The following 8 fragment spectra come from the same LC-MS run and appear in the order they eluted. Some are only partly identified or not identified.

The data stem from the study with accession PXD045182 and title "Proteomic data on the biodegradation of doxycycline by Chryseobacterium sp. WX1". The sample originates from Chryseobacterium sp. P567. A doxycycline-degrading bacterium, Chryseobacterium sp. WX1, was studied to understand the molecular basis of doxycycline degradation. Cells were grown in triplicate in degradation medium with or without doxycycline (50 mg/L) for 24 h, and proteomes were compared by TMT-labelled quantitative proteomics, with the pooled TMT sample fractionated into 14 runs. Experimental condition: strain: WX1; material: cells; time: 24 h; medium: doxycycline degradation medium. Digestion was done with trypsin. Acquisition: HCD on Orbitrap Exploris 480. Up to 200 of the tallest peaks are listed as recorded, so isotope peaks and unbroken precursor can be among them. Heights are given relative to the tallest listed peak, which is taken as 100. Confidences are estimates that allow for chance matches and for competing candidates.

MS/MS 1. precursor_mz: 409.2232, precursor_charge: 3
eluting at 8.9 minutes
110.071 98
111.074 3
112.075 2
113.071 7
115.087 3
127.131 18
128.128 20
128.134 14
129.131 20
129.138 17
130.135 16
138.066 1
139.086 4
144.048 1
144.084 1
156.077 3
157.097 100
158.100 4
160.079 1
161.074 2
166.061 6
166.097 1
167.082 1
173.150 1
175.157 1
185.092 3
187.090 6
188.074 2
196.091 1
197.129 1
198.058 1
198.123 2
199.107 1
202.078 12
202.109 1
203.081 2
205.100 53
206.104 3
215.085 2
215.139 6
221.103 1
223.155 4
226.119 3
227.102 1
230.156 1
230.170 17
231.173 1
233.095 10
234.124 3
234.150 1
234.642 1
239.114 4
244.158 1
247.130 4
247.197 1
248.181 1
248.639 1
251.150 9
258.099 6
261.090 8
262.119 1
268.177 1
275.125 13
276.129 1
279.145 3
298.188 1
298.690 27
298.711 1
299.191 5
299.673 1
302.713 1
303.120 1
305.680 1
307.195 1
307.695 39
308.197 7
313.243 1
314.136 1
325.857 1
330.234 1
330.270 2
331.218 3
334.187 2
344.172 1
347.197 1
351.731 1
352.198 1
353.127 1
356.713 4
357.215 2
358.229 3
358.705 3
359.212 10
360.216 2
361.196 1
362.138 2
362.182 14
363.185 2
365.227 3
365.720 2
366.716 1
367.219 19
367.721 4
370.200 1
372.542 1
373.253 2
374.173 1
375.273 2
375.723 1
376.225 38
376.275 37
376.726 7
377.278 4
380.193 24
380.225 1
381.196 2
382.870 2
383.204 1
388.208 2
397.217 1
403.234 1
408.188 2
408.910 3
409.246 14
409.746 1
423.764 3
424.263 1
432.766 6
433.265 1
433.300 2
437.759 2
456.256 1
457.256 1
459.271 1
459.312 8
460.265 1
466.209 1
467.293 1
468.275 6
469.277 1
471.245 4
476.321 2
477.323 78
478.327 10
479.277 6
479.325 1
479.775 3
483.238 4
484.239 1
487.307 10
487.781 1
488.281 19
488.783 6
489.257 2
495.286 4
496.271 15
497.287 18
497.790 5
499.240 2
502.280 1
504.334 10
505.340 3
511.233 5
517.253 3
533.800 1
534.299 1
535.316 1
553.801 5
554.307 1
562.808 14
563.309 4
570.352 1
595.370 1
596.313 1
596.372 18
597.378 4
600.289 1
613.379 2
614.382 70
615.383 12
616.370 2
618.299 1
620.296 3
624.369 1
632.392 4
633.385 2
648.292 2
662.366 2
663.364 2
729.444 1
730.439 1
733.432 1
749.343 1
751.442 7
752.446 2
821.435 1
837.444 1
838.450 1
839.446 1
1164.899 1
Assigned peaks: imm. H (110.071); y2+ (477.323); y3+ (614.382); a2+ (205.100); y3++ (307.695); y4++ (376.225); y1+ (376.275); y3-H2O++ (298.690); internal EIH (380.193); reporter ion (128.128); reporter ion (129.131); y6-H2O++ (488.281); y4-H2O++ (367.219); y3-H2O+ (596.372); reporter ion (127.131); y6++ (497.287); reporter ion (129.138); whole tag (230.170); reporter ion (130.135); reporter ion (128.134); y7++ (562.808); internal EIH-H2O (362.182); internal HH (275.125); y3+ isotope (615.383); b2+ (233.095); y2+ isotope (478.327); internal IH (251.150); internal ME (261.090); y2-H2O+ (459.312); y4++ isotope (376.726); y4+ (751.442); y3++ isotope (308.197); y6-H2O++ isotope (488.783); y5++ (432.766); y6++ isotope (497.790); y3-H2O++ isotope (299.191); y7-H2O++ (553.801); internal MEIH (511.233); internal HT (239.114); y7++ isotope (563.309); y3-H2O+ isotope (597.378); internal HH-CO (247.130); y4-H2O++ isotope (367.721); y1+ isotope (377.278); internal IH-CO (223.155); imm. H isotope (111.074); a2+ isotope (206.104); internal EIHH (517.253); y5-H2O++ (423.764); internal IHHT (489.257); internal EIH isotope (381.196); b3+ (362.138); internal EIH-H2O isotope (363.185); b2-H2O+ (215.085); y4+ isotope (752.446); internal IHH (388.208); y4-H2O+ (733.432); internal HH isotope (276.129); y5-H2O++ isotope (424.263); y5++ isotope (433.265); y7-H2O++ isotope (554.307); whole tag isotope (231.173); internal HT-H2O (221.103); b6+ (749.343); internal MEI (374.173)
Leading candidate: TMEIHHTK(tmt)
Match probability: 0.99
Alternatives: -
Bond coverage: 7 of 7
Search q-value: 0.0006

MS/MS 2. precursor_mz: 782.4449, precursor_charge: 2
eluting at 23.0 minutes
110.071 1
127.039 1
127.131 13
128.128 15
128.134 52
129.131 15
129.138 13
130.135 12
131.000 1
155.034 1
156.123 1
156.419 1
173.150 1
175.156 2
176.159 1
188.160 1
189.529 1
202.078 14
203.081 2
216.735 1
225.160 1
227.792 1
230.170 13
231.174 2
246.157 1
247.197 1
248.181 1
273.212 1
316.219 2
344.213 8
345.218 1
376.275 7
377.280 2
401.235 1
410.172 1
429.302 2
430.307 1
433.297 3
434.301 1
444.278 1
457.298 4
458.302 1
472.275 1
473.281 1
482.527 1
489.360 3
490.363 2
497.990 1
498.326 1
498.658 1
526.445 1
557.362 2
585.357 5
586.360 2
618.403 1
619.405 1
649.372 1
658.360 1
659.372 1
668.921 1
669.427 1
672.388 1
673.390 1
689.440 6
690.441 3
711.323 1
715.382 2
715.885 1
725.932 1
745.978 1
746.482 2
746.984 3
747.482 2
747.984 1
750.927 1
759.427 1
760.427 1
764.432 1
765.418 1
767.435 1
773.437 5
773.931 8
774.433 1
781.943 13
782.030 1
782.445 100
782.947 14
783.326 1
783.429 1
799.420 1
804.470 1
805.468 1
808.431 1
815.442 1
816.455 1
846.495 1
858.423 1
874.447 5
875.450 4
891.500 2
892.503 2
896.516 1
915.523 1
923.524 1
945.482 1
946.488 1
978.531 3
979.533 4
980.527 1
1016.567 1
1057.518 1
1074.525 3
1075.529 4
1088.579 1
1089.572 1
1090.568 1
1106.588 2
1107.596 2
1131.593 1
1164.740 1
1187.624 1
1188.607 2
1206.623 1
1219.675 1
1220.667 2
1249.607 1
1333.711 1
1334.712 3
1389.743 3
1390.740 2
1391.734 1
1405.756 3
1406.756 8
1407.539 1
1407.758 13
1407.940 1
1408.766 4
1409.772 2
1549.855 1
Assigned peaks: parent++ isotope (782.445); reporter ion (128.134); reporter ion (129.131); reporter ion (128.128); parent++ 2nd isotope (782.947); reporter ion (127.131); reporter ion (129.138); whole tag (230.170); parent++ (781.943); reporter ion (130.135); b1+ (344.213); y1+ (376.275); y4+ (689.440); b6+ (874.447); b3+ (585.357); parent-NH3++ (773.437); b6+ isotope (875.450); b8+ isotope (1075.529); b2+ (457.298); y7+ isotope (979.533); y2+ (489.360); y4+ isotope (690.441); b8+ (1074.525); y7+ (978.531); a2+ (429.302); b3+ isotope (586.360); y8+ isotope (1107.596); a1+ (316.219); y8+ (1106.588); whole tag isotope (231.174); y6+ isotope (892.503); y6+ (891.500); a3+ (557.362); y1+ isotope (377.280); y2+ isotope (490.363); y3+ (618.403); b7+ isotope (946.488); b4+ (672.388); b2+ isotope (458.302); b4+ isotope (673.390); b7+ (945.482); y9+ (1219.675); y5+ isotope (805.468); b1+ isotope (345.218); b5+ (759.427); y5+ (804.470); y3+ isotope (619.405); b5+ isotope (760.427); y8-H2O+ (1088.579); a2+ isotope (430.307)
Leading candidate: (tmt)-NLQSSDAELK(tmt) as its M+1 isotope
Match probability: 0.99
Alternatives: -
Bond coverage: 9 of 9
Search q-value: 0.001

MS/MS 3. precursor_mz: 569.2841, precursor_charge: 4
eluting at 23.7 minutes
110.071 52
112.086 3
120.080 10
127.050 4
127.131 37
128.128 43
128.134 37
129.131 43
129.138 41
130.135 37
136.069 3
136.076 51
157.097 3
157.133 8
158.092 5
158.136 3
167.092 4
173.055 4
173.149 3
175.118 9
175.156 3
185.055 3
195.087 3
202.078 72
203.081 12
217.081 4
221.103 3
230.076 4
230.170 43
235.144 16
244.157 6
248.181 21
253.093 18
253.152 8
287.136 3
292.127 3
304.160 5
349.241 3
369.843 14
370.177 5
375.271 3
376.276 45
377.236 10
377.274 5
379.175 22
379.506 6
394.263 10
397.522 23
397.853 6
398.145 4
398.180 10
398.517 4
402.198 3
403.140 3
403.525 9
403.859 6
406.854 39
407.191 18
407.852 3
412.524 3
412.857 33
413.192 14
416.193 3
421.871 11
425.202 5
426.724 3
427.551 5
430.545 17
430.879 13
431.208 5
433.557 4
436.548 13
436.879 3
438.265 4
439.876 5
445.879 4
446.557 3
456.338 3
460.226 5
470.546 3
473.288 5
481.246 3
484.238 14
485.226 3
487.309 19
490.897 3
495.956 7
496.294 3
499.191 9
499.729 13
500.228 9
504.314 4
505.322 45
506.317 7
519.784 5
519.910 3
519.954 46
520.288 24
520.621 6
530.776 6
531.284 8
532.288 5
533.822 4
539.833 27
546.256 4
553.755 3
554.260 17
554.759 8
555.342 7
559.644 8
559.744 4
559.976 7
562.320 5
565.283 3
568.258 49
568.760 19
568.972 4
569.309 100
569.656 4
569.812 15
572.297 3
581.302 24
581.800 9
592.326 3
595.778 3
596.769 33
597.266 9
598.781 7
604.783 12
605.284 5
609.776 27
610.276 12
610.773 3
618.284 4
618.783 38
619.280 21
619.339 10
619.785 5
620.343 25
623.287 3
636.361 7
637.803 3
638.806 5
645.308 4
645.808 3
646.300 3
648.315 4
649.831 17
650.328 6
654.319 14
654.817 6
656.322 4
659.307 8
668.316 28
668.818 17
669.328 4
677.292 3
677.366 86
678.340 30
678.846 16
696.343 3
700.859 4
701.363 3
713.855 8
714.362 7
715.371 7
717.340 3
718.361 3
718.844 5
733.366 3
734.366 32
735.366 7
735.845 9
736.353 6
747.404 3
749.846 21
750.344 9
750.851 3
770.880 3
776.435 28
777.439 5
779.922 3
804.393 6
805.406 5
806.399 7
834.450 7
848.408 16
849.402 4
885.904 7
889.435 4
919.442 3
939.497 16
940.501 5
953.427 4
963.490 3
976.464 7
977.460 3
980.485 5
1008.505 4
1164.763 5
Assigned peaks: none made
Leading candidate: no reliable match

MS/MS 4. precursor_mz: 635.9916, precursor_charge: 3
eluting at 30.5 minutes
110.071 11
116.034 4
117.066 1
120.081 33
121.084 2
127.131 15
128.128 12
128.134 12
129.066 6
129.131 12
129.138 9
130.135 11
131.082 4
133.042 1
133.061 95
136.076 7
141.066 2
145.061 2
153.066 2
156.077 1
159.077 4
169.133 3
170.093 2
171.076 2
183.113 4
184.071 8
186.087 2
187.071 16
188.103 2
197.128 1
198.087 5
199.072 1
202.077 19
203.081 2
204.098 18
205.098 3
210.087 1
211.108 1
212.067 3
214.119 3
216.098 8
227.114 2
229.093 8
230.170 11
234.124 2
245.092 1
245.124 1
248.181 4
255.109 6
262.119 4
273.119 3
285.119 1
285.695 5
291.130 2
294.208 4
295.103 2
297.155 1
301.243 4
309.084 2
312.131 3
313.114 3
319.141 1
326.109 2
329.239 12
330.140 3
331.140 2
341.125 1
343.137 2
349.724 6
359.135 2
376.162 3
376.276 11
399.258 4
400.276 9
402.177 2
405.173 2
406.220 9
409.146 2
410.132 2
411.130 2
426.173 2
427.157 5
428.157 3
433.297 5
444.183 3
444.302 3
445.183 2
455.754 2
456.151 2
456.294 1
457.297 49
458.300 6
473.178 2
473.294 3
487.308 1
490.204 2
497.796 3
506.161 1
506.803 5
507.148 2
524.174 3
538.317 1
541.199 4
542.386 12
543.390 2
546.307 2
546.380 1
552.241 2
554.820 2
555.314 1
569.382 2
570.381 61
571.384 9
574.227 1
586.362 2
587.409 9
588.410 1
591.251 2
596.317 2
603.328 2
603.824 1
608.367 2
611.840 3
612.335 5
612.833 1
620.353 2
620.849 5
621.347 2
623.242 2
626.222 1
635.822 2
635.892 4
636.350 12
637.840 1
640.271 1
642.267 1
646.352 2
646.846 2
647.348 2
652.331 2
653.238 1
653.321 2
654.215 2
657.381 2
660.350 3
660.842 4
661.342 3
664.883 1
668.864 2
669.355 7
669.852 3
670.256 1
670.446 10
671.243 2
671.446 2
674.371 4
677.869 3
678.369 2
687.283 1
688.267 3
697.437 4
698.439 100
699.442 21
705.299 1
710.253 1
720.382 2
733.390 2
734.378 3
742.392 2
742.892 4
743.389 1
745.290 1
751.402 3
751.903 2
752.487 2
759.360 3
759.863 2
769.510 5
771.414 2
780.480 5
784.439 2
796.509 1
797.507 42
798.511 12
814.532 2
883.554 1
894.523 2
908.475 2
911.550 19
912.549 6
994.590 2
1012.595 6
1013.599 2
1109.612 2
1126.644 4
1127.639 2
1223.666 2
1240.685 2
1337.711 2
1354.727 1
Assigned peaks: b5+ (698.439); y1+ (133.061); b4+ (570.381); b3+ (457.297); b6+ (797.507); imm. F (120.081); b5+ isotope (699.442); b7+ (911.550); y2+ (204.098); y2-NH3+ (187.071); reporter ion (127.131); reporter ion (128.134); reporter ion (128.128); a4+ (542.386); b1+ (329.239); b6+ isotope (798.511); reporter ion (129.131); whole tag (230.170); reporter ion (130.135); a5+ (670.446); reporter ion (129.138); b4+ isotope (571.384); b2+ (400.276); internal NT (216.098); internal NN (229.093); b3+ isotope (458.300); b8+ (1012.595); b7+ isotope (912.549); internal AG (129.066); internal NT-H2O (198.087); b6-NH3+ (780.480); a6+ (769.510); y1-NH3+ (116.034); internal SA-CO (131.082); b9+ (1126.644); a1+ (301.243); internal SA (159.077); internal NF (262.119); y3-H2O+ (273.119); internal VN (214.119); y4-H2O+ (330.140); internal NTNN (444.183); internal NNF (376.162); internal FG (205.098); internal NF-CO (234.124); b10+ (1240.685); b8-H2O+ (994.590); internal NT-CO (188.103); b7-NH3+ (894.523); a4+ isotope (543.390); internal SA-H2O (141.066); internal GS (145.061); internal NNN (343.137); b10-NH3+ (1223.666); y6+ (552.241); y2-H2O+ (186.087); b8+ isotope (1013.599); b9+ isotope (1127.639); y5+ (405.173); y3+ (291.130); a5+ isotope (671.446); internal NNNF (490.204); b9-NH3+ (1109.612); b11-NH3+ (1337.711); imm. F isotope (121.084); b11+ (1354.727); internal NFG (319.141); a7+ (883.554); internal GS-CO (117.066)
Leading candidate: (tmt)-VAGLQVNTNNNFGGSAN
Match probability: 0.99
Alternatives: -
Bond coverage: 15 of 16
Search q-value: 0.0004

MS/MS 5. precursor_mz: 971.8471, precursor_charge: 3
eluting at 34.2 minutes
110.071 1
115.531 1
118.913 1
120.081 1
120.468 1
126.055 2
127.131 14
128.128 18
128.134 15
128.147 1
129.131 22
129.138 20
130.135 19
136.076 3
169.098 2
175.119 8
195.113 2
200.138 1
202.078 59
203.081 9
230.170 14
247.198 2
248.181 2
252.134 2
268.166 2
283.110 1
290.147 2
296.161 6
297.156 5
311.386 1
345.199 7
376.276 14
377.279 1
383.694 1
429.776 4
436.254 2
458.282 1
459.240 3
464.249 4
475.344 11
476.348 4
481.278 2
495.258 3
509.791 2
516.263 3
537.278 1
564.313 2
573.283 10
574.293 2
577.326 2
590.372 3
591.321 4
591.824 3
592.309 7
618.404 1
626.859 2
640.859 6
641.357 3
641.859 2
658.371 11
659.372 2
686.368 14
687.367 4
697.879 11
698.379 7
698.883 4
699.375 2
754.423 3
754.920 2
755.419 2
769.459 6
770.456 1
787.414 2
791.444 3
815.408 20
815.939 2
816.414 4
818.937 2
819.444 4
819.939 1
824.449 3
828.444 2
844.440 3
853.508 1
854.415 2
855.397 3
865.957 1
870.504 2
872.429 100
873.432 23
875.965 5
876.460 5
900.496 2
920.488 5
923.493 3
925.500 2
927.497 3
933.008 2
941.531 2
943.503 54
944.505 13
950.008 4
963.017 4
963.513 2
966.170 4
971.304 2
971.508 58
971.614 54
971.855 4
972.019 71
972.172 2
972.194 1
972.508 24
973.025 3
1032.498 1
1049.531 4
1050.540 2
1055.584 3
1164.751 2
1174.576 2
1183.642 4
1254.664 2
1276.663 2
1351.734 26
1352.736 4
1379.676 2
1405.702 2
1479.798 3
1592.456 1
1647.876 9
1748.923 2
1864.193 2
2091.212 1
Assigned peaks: parent+++ (971.508); reporter ion (129.131); reporter ion (129.138); reporter ion (130.135); reporter ion (128.128); reporter ion (128.134); y1+ (376.276); reporter ion (127.131); whole tag (230.170); b8++ (697.879); y2+ (475.344); b8++ isotope (698.379); b7++ (640.859); b11++ isotope (876.460); b11++ (875.965); y6+ (920.488); y7+ (1049.531); b10++ isotope (819.444); b6++ (591.321); b8++ 2nd isotope (698.883); y2+ isotope (476.348); b4++ (429.776); y5+ (791.444); imm. Y (136.076); b9++ (754.423); y3+ (590.372); b6++ isotope (591.824); b12-H2O++ (923.493); b7++ isotope (641.357); y7-H2O++ (516.263); b5++ (509.791); b10++ (818.937); b7++ 2nd isotope (641.859); y10+ (1405.702); y9+ (1276.663); b9++ isotope (754.920); y7+ isotope (1050.540); b9++ 2nd isotope (755.419); y7-NH3+ (1032.498); y1+ isotope (377.279); b10++ 2nd isotope (819.939)
Leading candidate: (tmt)-GK(tmt)VDC(cam)YVNIENLEESNDVK(tmt) as its M+1 isotope
Match probability: 0.80
Alternatives: (tmt)-GK(tmt)VDC(cam)YVNLENLEESNDVK(tmt) as its M+1 isotope (0.15)

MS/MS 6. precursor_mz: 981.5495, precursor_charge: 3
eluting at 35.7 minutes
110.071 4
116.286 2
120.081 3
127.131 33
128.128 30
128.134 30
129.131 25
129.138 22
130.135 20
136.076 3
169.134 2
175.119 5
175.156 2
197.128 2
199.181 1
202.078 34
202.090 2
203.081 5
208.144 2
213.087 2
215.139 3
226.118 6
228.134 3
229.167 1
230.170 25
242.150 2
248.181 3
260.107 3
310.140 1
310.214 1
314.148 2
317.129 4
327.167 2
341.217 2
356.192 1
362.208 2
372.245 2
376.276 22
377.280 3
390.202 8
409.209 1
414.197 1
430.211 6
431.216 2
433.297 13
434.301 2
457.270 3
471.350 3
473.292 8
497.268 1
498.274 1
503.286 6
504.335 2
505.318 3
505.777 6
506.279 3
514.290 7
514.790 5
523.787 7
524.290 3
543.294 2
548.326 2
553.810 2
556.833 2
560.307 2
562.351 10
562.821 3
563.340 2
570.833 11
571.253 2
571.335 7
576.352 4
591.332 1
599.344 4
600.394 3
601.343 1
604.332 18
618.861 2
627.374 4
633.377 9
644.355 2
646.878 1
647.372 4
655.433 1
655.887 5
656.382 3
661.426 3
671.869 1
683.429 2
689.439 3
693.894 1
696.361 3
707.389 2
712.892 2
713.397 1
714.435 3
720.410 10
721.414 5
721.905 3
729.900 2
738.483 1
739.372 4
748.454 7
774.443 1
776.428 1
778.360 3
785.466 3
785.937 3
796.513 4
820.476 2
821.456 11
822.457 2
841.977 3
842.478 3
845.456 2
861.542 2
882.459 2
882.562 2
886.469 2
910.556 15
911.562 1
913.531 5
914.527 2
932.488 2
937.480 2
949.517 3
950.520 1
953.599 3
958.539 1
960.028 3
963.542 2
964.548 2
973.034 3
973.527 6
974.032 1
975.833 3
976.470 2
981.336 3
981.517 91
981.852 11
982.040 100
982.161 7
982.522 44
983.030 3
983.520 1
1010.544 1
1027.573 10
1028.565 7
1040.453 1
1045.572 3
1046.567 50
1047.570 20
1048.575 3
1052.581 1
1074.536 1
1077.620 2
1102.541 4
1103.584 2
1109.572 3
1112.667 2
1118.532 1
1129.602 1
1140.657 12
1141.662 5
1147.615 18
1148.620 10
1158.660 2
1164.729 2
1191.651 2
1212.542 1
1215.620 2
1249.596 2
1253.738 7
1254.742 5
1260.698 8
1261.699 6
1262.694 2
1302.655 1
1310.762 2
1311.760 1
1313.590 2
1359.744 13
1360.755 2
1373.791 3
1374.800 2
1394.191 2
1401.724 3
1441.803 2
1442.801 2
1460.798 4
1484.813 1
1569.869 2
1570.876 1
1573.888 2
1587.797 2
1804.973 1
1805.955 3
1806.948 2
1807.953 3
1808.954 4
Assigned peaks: y8+ (1046.567); reporter ion (127.131); reporter ion (128.134); reporter ion (128.128); reporter ion (129.131); whole tag (230.170); y1+ (376.276); reporter ion (129.138); y8+ isotope (1047.570); reporter ion (130.135); y9+ (1147.615); y2+ (433.297); b8+ (1140.657); y6+ (821.456); b8++ (570.833); b7+ (1027.573); y5+ (720.410); y9+ isotope (1148.620); y4+ (633.377); y10+ (1260.698); b7++ (514.290); b9+ (1253.738); b8++ isotope (571.335); y8++ (523.787); b7-NH3++ (505.777); y10+ isotope (1261.699); internal PQ (226.118); internal IGMQ (430.211); b6+ (913.531); b8+ isotope (1141.662); y5+ isotope (721.414); b9+ isotope (1254.742); b7++ isotope (514.790); b10++ (655.887); b9++ (627.374); b10-NH3++ (647.372); internal GMQ (317.129); b2+ (471.350); internal MQ (260.107); b13++ (841.977); b5+ (785.466); internal NI (228.134); b6++ (457.270); y1+ isotope (377.280); y7+ (949.517); y11+ (1373.791); b3+ (600.394); b7-NH3++ isotope (506.279); y8+ 2nd isotope (1048.575); b13++ isotope (842.478); b4+ (714.435); y8++ isotope (524.290); internal IT (215.139); y11+ isotope (1374.800); y2+ isotope (434.301); b9-NH3++ (618.861); b10+ (1310.762); internal IT-H2O (197.128); internal TPQ (327.167); y14++ (845.456); internal QL (242.150); b11+ (1441.803); a8+ (1112.667); b6+ isotope (914.527); b11-NH3++ (712.892); b11+ isotope (1442.801); y6+ isotope (822.457); internal IGMQ isotope (431.216); b12+ (1569.869); y10+ 2nd isotope (1262.694); internal NII (341.217); internal NAQ (314.148); y7-NH3+ (932.488); internal QNI (356.192); b10+ isotope (1311.760); y16++ (958.539); b11-NH3++ isotope (713.397); b12-H2O++ (776.428); b10-H2O++ (646.878); b7-NH3+ (1010.544); y9-H2O+ (1129.602); b12+ isotope (1570.876); y7+ isotope (950.520); y12-NH3+ (1484.813); internal PQTS (414.197)
Leading candidate: LK(tmt)ENAQNIIGMQLITPQTSAEGK(tmt)
Match probability: 0.99
Alternatives: -
Bond coverage: 20 of 22
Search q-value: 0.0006

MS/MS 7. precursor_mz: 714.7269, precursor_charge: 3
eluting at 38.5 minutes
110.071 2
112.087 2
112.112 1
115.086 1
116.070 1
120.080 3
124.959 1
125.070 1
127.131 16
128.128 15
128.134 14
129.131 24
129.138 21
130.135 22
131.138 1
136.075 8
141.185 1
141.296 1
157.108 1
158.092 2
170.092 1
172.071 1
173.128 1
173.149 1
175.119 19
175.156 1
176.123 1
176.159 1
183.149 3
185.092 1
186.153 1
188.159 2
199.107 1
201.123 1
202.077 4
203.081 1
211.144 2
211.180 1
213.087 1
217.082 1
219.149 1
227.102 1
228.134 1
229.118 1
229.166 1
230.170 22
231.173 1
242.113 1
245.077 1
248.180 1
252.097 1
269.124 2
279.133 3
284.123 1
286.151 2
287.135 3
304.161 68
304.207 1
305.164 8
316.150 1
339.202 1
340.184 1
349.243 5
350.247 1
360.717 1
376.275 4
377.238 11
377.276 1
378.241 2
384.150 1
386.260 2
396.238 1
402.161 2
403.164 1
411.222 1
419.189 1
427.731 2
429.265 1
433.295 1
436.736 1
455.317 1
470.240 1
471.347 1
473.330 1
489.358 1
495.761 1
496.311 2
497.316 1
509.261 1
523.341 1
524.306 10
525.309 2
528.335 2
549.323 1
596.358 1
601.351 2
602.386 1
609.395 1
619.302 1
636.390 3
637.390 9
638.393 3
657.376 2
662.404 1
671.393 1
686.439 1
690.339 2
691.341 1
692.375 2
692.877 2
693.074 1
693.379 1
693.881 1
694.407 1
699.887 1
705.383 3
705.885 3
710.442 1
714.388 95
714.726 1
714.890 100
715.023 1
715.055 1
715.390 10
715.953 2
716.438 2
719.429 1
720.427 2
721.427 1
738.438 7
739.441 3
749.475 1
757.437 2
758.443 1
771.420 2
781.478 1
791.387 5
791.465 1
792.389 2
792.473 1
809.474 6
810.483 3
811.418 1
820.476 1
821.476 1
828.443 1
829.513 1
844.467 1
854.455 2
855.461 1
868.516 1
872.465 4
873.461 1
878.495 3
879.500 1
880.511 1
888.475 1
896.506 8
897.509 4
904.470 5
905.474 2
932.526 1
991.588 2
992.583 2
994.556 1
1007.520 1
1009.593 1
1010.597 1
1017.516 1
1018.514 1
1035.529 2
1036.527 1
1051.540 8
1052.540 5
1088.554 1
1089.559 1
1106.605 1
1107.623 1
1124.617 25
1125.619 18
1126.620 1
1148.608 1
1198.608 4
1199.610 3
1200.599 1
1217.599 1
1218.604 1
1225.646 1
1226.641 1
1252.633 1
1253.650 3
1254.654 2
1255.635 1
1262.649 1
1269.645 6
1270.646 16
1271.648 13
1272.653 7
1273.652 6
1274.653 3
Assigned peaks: reporter ion (129.131); whole tag (230.170); reporter ion (130.135); reporter ion (129.138); reporter ion (127.131); reporter ion (128.128); reporter ion (128.134); imm. Y (136.075); b6+ (872.465); y2+ (279.133); y3+ (636.390); b7+ (1035.529); b4+ (657.376); b5+ (771.420); b6-H2O+ (854.455); b3+ (528.335); whole tag isotope (231.173); y4+ (749.475); b2+ (429.265); b7-H2O+ (1017.516); y6+ (994.556); b6+ isotope (873.461); parent+++ isotope (715.055); reporter ion (131.138); b7-H2O+ isotope (1018.514); b6-H2O+ isotope (855.461); b12++ (932.526); b7+ isotope (1036.527); parent+++ (714.726); b9+ (1262.649); a6+ (844.467); b8+ (1148.608)
Leading candidate: (tmt)-AQVENTYINMIK(tmt)PY
Match probability: 0.90
Alternatives: -
Bond coverage: 11 of 13
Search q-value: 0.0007

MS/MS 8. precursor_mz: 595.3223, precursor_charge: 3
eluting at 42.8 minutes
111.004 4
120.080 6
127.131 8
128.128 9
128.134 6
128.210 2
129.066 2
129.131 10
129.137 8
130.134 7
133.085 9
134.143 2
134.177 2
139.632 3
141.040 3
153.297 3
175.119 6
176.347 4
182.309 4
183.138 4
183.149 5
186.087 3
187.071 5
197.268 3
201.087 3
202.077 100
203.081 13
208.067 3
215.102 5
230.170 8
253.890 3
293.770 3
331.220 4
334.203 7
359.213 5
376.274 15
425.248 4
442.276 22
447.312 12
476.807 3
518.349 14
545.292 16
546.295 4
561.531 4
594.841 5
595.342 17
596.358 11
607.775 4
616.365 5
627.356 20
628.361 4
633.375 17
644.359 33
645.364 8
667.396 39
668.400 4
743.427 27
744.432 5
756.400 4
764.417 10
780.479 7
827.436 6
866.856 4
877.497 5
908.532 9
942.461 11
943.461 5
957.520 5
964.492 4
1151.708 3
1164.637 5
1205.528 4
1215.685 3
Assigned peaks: b3+ (644.359); b4+ (743.427); y4+ (442.276); y6+ (627.356); b2+ (545.292); y9+ (942.461); reporter ion (129.131); reporter ion (128.128); reporter ion (127.131); reporter ion (129.137); b3+ isotope (645.364); whole tag (230.170); reporter ion (130.134); y8+ (827.436); y1+ (175.119); reporter ion (128.134); a3+ (616.365); y9+ isotope (943.461); b4+ isotope (744.432); b1+ (359.213); b6+ (957.520); y7+ (756.400); y4-NH3+ (425.248); b2+ isotope (546.295); a1+ (331.220); y6+ isotope (628.361)
Leading candidate: (tmt)-EWVVVDAEGQPLGR
Match probability: 0.99
Alternatives: -
Bond coverage: 10 of 13
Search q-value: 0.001